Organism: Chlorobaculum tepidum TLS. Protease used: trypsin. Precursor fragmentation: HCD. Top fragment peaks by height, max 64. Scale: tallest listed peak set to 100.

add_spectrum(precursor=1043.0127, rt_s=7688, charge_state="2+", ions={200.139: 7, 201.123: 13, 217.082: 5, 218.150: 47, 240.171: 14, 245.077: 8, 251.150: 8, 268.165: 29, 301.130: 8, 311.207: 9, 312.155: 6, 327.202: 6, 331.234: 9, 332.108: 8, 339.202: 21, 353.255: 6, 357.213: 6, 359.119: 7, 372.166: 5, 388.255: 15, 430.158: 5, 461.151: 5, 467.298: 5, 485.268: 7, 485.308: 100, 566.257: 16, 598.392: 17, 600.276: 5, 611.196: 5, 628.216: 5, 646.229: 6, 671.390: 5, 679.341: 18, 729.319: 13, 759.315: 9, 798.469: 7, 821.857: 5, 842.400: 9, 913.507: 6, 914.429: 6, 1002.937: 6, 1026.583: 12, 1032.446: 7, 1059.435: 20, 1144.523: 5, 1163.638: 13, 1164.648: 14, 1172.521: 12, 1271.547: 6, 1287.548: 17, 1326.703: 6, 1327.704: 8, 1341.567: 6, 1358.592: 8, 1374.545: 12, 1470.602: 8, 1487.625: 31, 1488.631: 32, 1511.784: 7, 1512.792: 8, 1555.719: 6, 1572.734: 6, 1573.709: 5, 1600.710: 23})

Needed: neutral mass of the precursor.
2084.011 Da, obtained as 2 × (m/z − 1.00728).

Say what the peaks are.
218.150: y2, 331.234: y3, 388.255: y4, 485.308: y5, 598.392: y6, 798.469: y8, 1026.583: y10, 1163.638: y11, 1326.703: y12, 1511.784: y14, 201.123: b2, 759.315: b7, 1059.435: b9, 1172.521: b10, 1287.548: b11, 1358.592: b12, 1487.625: b13, 1600.710: b14, 200.139: y2-H2O, 312.155: b3-H2O, 1341.567: b12-NH3, 1470.602: b13-NH3, 1144.523: a10, 217.082: internal SE, 245.077: internal ED, 251.150: internal HL, 268.165: internal LPG, 301.130: internal YH, 332.108: internal SED, 339.202: internal PGIA, 359.119: internal DEN, 372.166: internal AYH, 430.158: internal DENA, 461.151: internal SEDE, 1164.648: y11 13C, 1327.704: y12 13C, 1488.631: b13 13C, 1512.792: y14 13C

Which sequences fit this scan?
* ISEDENAYHLDAELPGIAK | 99%

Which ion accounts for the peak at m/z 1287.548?
m/z 1287.548 is assigned as b11, that is, the first 11 residues (ISEDENAYHLD), charge 1+.

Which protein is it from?
Heat shock protein, HSP20 family (CT0644, Q8KEP2), residues 32 to 50.

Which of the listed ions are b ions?
b2, b7, b9, b10, b11, b12, b13 and b14.